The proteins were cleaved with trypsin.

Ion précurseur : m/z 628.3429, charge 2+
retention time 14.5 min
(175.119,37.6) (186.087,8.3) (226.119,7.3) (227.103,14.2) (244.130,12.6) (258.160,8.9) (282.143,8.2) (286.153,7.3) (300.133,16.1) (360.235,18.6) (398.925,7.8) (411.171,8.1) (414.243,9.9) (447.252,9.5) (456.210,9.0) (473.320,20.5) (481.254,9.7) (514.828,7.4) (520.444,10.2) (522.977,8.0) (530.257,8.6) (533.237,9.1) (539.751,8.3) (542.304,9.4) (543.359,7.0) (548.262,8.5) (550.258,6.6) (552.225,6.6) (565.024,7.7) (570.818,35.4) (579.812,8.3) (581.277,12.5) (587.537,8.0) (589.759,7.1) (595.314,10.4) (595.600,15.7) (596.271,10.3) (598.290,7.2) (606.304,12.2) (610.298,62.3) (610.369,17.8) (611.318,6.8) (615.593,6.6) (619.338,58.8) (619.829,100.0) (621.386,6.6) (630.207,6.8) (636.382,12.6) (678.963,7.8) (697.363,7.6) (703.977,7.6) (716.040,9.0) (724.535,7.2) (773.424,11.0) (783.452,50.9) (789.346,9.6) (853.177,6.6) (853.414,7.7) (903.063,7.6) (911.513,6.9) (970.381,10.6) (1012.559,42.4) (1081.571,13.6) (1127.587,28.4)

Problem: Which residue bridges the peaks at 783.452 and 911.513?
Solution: The gap comes to 128.061. The residue that fits is glutamine (Q), residue mass 128.059.

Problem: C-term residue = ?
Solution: Arginine, i.e. R.

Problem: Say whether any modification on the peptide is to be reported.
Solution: No, none to report.

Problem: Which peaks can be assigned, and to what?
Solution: 175.12 y1 +R; 360.24 y3 +GK; 473.32 y4 +L; 636.38 y5 +Y; 783.45 y6 +F; 911.51 y7 +Q; 1012.56 y8 +T; 1127.59 y9 +D; 244.13 b2 +KD; 1081.57 b9; 226.12 b2-H2O; 227.10 b2-NH3; 456.21 b4-NH3; 619.34 precursor-H2O++; 619.83 precursor-NH3++

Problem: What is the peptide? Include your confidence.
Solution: KDTQFYLGKR (prob. 0.99)

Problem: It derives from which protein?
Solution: Ribosomal protein RPL35A (RPL35A, A0A125YPQ7), residues 44 to 53.